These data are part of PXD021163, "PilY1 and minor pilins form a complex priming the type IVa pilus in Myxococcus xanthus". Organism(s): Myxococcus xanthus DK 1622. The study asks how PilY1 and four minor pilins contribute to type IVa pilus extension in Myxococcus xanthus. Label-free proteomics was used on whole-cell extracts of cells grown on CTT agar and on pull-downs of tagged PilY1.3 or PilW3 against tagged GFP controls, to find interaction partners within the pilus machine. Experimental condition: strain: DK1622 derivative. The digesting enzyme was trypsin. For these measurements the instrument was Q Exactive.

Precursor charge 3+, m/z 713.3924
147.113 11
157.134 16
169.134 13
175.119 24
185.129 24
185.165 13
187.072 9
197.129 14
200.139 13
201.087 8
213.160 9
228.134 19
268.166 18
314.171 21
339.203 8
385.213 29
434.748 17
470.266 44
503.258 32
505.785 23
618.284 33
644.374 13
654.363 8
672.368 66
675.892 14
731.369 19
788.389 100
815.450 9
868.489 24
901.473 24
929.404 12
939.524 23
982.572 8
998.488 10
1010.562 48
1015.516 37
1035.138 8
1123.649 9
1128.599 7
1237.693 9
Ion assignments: 175.119 [y1], 503.258 [y4], 618.284 [y5], 731.369 [y6], 788.389 [y7], 901.473 [y8], 1015.516 [y9], 1128.599 [y10], 672.368 [b6], 385.213 [b7^2], 868.489 [b8], 434.748 [b8^2], 939.524 [b9], 470.266 [b9^2], 1010.562 [b10], 505.785 [b10^2], 1123.649 [b11], 1237.693 [b12], 675.892 [b13^2], 998.488 [y9-NH3], 654.363 [b6-H2O], 644.374 [a6], 982.572 [a10], 157.134 [internal AL-CO], 169.134 [internal VP-CO], 185.129 [internal AL], 187.072 [internal DA], 197.129 [internal VP], 200.139 [internal LN-CO], 228.134 [internal LN], 268.166 [internal PVA], 339.203 [internal PVAA]
ID: RLESSVPVAALNLGIDAQER
Estimated confidence: 0.99
Modifications: none
Molecular formula: C91H156N28O31
Theoretical neutral mass: 2137.1491 Da
Precursor mass error: +2.9 ppm
Intensity explained: 89%
Backbone bonds with an ion: 12 of 19
Protein: Tetratricopeptide repeat protein (MXAN_4561, Q1D3P4)
Protein positions: 763-782
Measured neutral mass: 2137.155 Da
Order not shown by the fragments: R1-V6, A17-E19